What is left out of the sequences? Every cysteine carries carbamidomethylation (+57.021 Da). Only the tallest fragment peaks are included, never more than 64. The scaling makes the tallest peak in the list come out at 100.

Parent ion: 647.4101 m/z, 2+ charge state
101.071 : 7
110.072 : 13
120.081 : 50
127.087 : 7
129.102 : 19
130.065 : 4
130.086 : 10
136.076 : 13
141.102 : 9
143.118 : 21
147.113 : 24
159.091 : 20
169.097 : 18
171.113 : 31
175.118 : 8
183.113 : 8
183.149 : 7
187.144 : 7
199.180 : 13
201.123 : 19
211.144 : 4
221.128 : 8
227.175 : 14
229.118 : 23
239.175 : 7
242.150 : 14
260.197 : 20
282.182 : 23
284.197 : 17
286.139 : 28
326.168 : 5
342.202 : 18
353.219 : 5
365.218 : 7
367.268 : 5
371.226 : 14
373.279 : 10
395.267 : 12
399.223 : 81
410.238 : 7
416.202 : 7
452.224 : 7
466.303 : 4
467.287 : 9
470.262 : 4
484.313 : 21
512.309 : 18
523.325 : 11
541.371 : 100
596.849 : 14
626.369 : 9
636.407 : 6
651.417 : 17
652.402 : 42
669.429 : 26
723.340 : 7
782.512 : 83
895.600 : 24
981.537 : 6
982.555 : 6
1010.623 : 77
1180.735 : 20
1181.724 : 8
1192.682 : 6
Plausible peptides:
1. LGIDILQPAIIK	0.99
Chemical formula: C61H108N14O16 | Monoisotopic mass: 1292.8068 Da | Precursor error: -0.9 ppm | Matched intensity: 75% | Neutral mass: 1292.806 Da
Ion assignments: Q immonium at 101.071, y1-H2O at 129.102, y1-NH3 at 130.086, internal PA-CO at 141.102, a2 at 143.118, y1 at 147.113, internal PA at 169.097, b2 at 171.113, internal IL-CO at 199.180, internal ID-CO at 201.123, internal IL at 227.175, internal ID at 229.118, internal LQ at 242.150, y2 at 260.197, internal PAI at 282.182, b3 at 284.197, internal GID at 286.139, internal IDI at 342.202, a4 at 371.226, y3 at 373.279, internal PAII at 395.267, b4 at 399.223, internal LQPA at 410.238, internal DILQ at 470.262, a5 at 484.313, b5 at 512.309, y5 at 541.371, y6-NH3 at 652.402, y6 at 669.429, y7 at 782.512, y8 at 895.600, y9 at 1010.623, y11 at 1180.735

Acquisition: The sample comes from Homo sapiens. Sample details: run type: fraction series; strain: Hep3B; material: cells; health: hepatocellular carcinoma; method: Q Exactive, data-dependent LC-MS/MS; fraction: fraction 16. Fragment ions were generated by HCD.